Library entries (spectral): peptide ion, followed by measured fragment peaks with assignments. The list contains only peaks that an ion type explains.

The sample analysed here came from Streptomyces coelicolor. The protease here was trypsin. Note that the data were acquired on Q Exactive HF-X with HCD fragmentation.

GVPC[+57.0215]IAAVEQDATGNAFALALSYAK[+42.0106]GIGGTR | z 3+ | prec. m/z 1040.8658
101.071, 7 (Q immonium)
120.081, 61 (F immonium)
126.091, 34 (K(ac)-NH3 immonium)
129.102, 24 (a2)
136.075, 32 (Y immonium)
157.133, 8 (int(IA-CO))
175.119, 24 (y1)
185.128, 13 (int(IA))
219.112, 11 (int(AF))
228.134, 11 (int(K[+42.0106]G))
242.150, 6 (int(AK[+42.0106]))
258.089, 29 (int(PC[+57.0215]))
276.166, 9 (y2)
333.188, 35 (y3)
371.174, 36 (int(PC[+57.0215]I))
390.209, 99 (y4)
442.211, 27 (int(PC[+57.0215]IA))
503.293, 18 (y5)
513.249, 21 (int(PC[+57.0215]IAA))
560.314, 100 (y6)
598.300, 22 (b6)
612.317, 38 (int(PC[+57.0215]IAAV))
669.338, 29 (b7)
730.420, 48 (y7)
768.407, 40 (b8)
801.458, 54 (y8)
897.454, 7 (b9)
964.519, 57 (y9)
1033.539, 8 (y10-H2O)
1051.552, 88 (y10)
1164.637, 46 (y11)
1235.673, 35 (y12)
1348.757, 13 (y13)
1419.783, 10 (y14)
How sure: 99%

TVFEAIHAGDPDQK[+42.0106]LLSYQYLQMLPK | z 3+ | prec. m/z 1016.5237
101.071, 10 (Q immonium)
110.071, 6 (H immonium)
120.081, 12 (F immonium)
126.091, 100 (K(ac)-NH3 immonium)
129.102, 14 (y1-H2O)
130.086, 6 (y1-NH3)
136.076, 13 (Y immonium)
143.118, 5 (K(ac) immonium)
147.113, 18 (y1)
173.128, 29 (a2)
201.123, 19 (b2)
226.155, 12 (y2-H2O)
242.150, 7 (int(LQ))
244.165, 79 (y2)
256.201, 6 (int(K[+42.0106]L-CO))
284.195, 6 (int(K[+42.0106]L))
292.129, 10 (int(YQ))
357.250, 17 (y3)
373.190, 8 (int(LQM))
379.161, 7 (int(SYQ))
381.151, 8 (int(HAGD))
405.213, 11 (int(QYL))
488.291, 11 (y4)
511.249, 12 (int(PDQK[+42.0106]))
548.272, 7 (b5)
616.350, 13 (y5)
624.336, 5 (int(PDQK[+42.0106]L))
729.434, 9 (y6)
767.367, 7 (b14-H2O++)
776.374, 30 (b14++)
798.412, 9 (b7)
869.449, 9 (b8)
892.506, 13 (y7)
1020.556, 11 (y8)
1041.497, 29 (b10)
1183.613, 11 (y9)
1253.594, 10 (b12)
1270.651, 22 (y10)
1381.641, 11 (b13)
1383.722, 13 (y11)
1551.745, 5 (b14)
1552.751, 5 (b14 13C)
How sure: 99%

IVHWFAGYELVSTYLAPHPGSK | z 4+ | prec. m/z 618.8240
102.055, 18 (E immonium)
110.072, 20 (H immonium)
120.081, 33 (F immonium)
129.102, 16 (y1-H2O)
136.076, 100 (Y immonium)
147.113, 7 (y1)
157.133, 7 (int(LA-CO))
159.091, 8 (W immonium)
161.092, 6 (int(ST-CO))
185.128, 7 (int(LA))
185.165, 20 (a2)
189.087, 8 (int(ST))
213.159, 10 (b2)
215.139, 8 (int(EL-CO))
234.145, 8 (y2)
235.120, 9 (int(PH))
237.122, 15 (int(TY-CO))
243.134, 12 (int(EL))
249.159, 11 (int(YL-CO))
265.117, 11 (int(TY))
277.155, 10 (int(YL))
306.157, 5 (int(APH))
311.669, 7 (y6++)
324.145, 6 (int(HW))
334.139, 20 (int(STY-H2O))
350.218, 20 (b3)
352.149, 13 (int(STY))
388.219, 61 (y4)
465.235, 8 (int(STYL))
485.260, 7 (y9++)
508.299, 5 (a4)
525.276, 10 (y5)
536.296, 15 (b4)
552.269, 7 (b9++)
579.301, 11 (y11++)
622.330, 60 (y6)
683.364, 10 (b5)
693.366, 43 (y7)
754.408, 11 (b6)
806.452, 33 (y8)
811.423, 22 (b7)
946.487, 5 (a8)
969.516, 15 (y9)
974.485, 13 (b8)
1103.528, 28 (b9)
1157.595, 7 (y11)
1216.612, 6 (b10)
How sure: 99%

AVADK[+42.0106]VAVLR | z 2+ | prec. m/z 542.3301
126.091, 38 (K(ac)-NH3 immonium)
143.118, 100 (a2)
158.092, 3 (y1-NH3)
159.076, 3 (int(AD-CO))
171.113, 58 (b2)
175.119, 25 (y1)
187.071, 4 (int(AD))
242.150, 7 (b3)
242.185, 3 (int(K[+42.0106]V-CO))
270.180, 3 (int(K[+42.0106]V))
271.176, 4 (y2-NH3)
286.139, 9 (int(DK[+42.0106]))
288.202, 21 (y2)
339.166, 3 (b4-H2O)
341.216, 3 (int(K[+42.0106]VA))
357.176, 25 (b4)
364.244, 6 (y6++)
385.210, 3 (int(DK[+42.0106]V))
387.271, 13 (y3)
421.758, 2 (y7++)
456.245, 7 (int(VADK[+42.0106]))
458.308, 47 (y4)
527.284, 6 (b5)
557.376, 45 (y5)
626.348, 3 (b6)
727.481, 29 (y6)
842.508, 33 (y7)
895.536, 2 (y8-H2O)
913.545, 82 (y8)
How sure: 99%

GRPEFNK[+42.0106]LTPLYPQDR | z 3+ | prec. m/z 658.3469
120.081, 9 (F immonium)
126.091, 62 (K(ac)-NH3 immonium)
136.076, 10 (Y immonium)
143.117, 4 (K(ac) immonium)
171.113, 4 (int(TP-CO))
175.119, 24 (y1)
183.149, 18 (int(PL-CO))
197.104, 9 (b2-NH3)
199.107, 6 (int(TP))
211.144, 18 (int(PL))
214.132, 7 (b2)
215.139, 7 (int(LT))
226.118, 4 (int(PQ))
227.102, 7 (int(PE))
258.131, 6 (y4++)
284.196, 4 (int(K[+42.0106]L))
285.155, 4 (int(NK[+42.0106]))
341.144, 3 (int(PQD))
374.210, 5 (int(PLY))
427.713, 4 (b7-NH3++)
436.224, 36 (b7++)
440.227, 4 (b4)
444.732, 14 (y7++)
492.767, 8 (b8++)
498.230, 10 (y4-NH3)
515.257, 46 (y4)
534.286, 3 (b9-H2O++)
534.778, 7 (b9-NH3++)
543.291, 16 (b9++)
587.294, 4 (b5)
678.320, 32 (y5)
701.335, 11 (b6)
791.405, 14 (y6)
843.449, 11 (a7)
871.441, 27 (b7)
888.457, 100 (y7)
956.531, 10 (a8)
984.526, 11 (b8)
989.505, 24 (y8)
1057.575, 8 (a9)
1067.570, 4 (b9-H2O)
1085.574, 12 (b9)
1102.581, 5 (y9)
1103.588, 6 (y9 13C)
How sure: 99%

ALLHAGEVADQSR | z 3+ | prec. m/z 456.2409
101.071, 9 (Q immonium)
102.055, 11 (E immonium)
110.072, 67 (H immonium)
157.134, 48 (a2)
158.092, 21 (y1-NH3)
175.119, 86 (y1)
185.128, 24 (b2)
262.151, 20 (y2)
373.181, 19 (y3-NH3)
390.209, 81 (y3)
395.167, 14 (int(HAGE))
435.272, 18 (b4)
480.256, 100 (b10-H2O++)
488.210, 9 (y4-NH3)
505.235, 99 (y4)
506.309, 17 (b5)
535.251, 11 (y10++)
563.332, 17 (b6)
576.273, 100 (y5)
664.378, 16 (a7)
675.339, 11 (y6)
692.374, 85 (b7)
791.442, 25 (b8)
861.410, 9 (y8)
932.446, 20 (y9)
How sure: 99%